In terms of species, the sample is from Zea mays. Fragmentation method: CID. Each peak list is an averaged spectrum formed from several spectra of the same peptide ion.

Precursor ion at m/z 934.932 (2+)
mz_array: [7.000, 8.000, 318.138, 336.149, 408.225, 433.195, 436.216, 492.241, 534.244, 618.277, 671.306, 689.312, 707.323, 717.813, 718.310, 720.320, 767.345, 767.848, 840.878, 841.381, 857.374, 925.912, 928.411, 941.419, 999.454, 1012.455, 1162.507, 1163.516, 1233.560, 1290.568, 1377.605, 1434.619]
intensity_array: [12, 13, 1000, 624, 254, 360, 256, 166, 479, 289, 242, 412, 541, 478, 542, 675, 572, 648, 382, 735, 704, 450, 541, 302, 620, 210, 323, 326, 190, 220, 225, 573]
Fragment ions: 433.20 is y4 | 534.24 is y5 | 720.32 is y6 | 857.37 is y7 | 928.41 is y8 | 999.45 is y9 | 1162.51 is y10 | 1233.56 is y11 | 1290.57 is y12 | 1377.61 is y13 | 689.31 is y13(2+) | 1434.62 is y14 | 717.81 is y14(2+) | 767.35 is y15(2+) | 840.88 is y16(2+) | 336.15 is b3 | 492.24 is b5 | 707.32 is b8 | 941.42 is b10 | 1012.46 is b11 | 318.14 is b3-H2O | 618.28 is b7-H2O | 925.91 is precursor-H2O(2+) | 718.31 is y14(2+) M+1 | 767.85 is y15(2+) M+1 | 841.38 is y16(2+) M+1 | 1163.52 is y10 M+1
Proposed sequence: STFVGSGAYAAHWTGDNK (firm)
PTMs: none
Share of listed intensity explained: 94%
Bonds covered: 13 of 17